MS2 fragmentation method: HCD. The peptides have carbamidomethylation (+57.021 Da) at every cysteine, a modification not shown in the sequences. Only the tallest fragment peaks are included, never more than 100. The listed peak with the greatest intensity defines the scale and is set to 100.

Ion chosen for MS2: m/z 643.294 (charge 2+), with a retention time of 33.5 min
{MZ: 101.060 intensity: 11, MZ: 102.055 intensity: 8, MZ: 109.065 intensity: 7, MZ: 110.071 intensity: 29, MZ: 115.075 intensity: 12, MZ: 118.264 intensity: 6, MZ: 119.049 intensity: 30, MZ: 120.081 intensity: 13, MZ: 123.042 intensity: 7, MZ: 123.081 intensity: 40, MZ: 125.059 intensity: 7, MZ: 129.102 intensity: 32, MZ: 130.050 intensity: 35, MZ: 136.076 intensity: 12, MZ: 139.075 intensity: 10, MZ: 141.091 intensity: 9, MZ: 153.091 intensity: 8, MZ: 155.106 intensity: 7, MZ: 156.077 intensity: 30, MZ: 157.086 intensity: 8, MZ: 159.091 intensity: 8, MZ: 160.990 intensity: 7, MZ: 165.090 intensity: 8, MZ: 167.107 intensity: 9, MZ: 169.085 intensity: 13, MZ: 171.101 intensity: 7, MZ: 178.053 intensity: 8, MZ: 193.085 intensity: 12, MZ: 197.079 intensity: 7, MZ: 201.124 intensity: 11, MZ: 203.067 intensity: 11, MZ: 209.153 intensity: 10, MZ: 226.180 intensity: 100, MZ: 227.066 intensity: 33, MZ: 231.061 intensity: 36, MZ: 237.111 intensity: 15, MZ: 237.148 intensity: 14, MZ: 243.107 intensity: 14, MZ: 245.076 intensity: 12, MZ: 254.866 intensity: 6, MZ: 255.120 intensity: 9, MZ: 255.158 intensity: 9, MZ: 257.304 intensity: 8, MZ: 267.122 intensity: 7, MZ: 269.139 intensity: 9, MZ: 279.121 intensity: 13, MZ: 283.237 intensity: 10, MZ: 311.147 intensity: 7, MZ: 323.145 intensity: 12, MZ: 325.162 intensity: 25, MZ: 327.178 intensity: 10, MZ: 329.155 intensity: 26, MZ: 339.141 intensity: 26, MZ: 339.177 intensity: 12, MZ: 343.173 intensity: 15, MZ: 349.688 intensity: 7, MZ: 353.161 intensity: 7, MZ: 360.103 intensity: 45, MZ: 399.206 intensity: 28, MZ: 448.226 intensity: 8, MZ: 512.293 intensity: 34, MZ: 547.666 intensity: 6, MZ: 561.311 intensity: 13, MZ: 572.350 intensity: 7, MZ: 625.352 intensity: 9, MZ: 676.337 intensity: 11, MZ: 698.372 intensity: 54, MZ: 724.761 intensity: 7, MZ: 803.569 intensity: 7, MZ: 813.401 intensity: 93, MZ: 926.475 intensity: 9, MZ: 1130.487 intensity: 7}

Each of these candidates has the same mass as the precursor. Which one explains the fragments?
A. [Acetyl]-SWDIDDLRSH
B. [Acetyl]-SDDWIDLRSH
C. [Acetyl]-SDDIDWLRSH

Choose C, [Acetyl]-SDDIDWLRSH. b and y ions that find a matching peak: 5 for A, 8 for B and 11 for C.

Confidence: high, 99%
Interpreted peaks: y1 at 156.077 | y2 at 243.107 | y3 at 399.206 | y4 at 512.293 | y5 at 698.372 | y5++ at 349.688 | y6 at 813.401 | y7 at 926.475 | b1 at 130.050 | b2 at 245.076 | b3 at 360.103 | b2-H2O at 227.066 | a1 at 102.055 | H immonium at 110.071 | W immonium at 159.091